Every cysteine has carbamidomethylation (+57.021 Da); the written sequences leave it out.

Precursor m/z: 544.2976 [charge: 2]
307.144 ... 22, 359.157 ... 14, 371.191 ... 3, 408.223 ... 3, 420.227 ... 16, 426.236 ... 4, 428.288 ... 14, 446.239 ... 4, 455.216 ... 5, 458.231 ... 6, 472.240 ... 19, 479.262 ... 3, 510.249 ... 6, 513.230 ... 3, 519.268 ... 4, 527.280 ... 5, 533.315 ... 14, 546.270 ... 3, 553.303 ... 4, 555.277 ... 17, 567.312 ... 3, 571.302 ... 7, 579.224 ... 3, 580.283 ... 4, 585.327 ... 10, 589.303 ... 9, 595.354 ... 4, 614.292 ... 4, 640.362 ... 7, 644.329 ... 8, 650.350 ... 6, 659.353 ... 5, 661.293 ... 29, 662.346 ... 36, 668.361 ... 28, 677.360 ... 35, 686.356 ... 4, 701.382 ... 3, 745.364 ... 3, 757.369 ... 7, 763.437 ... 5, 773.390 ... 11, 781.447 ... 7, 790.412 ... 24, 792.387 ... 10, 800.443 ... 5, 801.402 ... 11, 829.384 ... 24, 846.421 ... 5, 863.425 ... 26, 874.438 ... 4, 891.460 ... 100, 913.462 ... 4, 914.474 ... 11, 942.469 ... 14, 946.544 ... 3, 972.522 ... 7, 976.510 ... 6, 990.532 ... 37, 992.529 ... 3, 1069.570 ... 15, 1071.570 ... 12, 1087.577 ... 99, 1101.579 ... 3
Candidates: {"PVTQELICK": 0.99}
Elemental formula: C47H82N12O15S | Theoretical neutral mass: 1086.5743 Da | Error: +5.8 ppm | Intensity explained: 58% | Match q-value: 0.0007
Labelled peaks:
891.460: y7
1087.577: p
990.532: y8
662.346: y5
668.361: b6
790.412: y6
307.144: y2
472.240: internal TQEL
555.277: b5
420.227: y3
359.157: internal TQE
533.315: y4
773.390: y6-NH3
972.522: y8-H2O
781.447: b7
650.350: b6-H2O
763.437: b7-H2O
527.280: a5
446.239: y7++
426.236: b4
874.438: y7-NH3
408.223: b4-H2O
371.191: internal QEL

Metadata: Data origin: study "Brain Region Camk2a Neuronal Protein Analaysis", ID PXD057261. Sample source (organism): Mus musculus. Camk2a+ excitatory neurons in mice were labelled in vivo with a cell-type-specific BONCAT tool (mutant PheRS expressed under Camk2a-Cre), brain regions were dissected, and labelled nascent proteins were enriched and analysed by LC-MS. These runs compare cortex from a BONCAT transgenic mouse with a wild-type background control to identify labelled neuronal proteins. Experimental condition: extract: BONCAT-labelled protein enrichment (DBCO beads). Cleavage enzyme: trypsin. Spectrometer: timsTOF Pro.